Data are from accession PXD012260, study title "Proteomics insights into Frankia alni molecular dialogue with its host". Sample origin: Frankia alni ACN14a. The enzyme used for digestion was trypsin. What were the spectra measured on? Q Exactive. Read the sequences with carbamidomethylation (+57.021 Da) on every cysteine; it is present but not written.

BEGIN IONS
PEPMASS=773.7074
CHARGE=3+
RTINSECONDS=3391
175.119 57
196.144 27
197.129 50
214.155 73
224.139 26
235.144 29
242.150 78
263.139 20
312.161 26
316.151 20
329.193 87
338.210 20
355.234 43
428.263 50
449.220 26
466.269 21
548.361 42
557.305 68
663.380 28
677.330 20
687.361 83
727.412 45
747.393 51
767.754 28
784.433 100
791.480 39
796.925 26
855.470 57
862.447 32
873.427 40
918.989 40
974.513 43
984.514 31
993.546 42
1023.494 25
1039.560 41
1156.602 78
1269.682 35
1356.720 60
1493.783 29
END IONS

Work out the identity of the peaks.
175.119 (y1+), 329.193 (y3+), 428.263 (y4+), 557.305 (y5+), 727.412 (y7+), 784.433 (y8+), 855.470 (y9+), 984.514 (y10+), 263.139 (b2+), 449.220 (b3+), 677.330 (b5+), 235.144 (a2+), 316.151 (internal-VSE)

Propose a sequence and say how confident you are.
1. YVWVEPDVSEMEAGGIEVPGR [0.99]
Likely co-fragmented peptide: QLLQLMVHSIYSDKDIFLR [z=3] - 242.150 (b2+), 355.234 (b3+), 663.380 (y5+), 791.480 (y6+), 1156.602 (y9+), 1269.682 (y10+), 1356.720 (y11+), 1493.783 (y12+)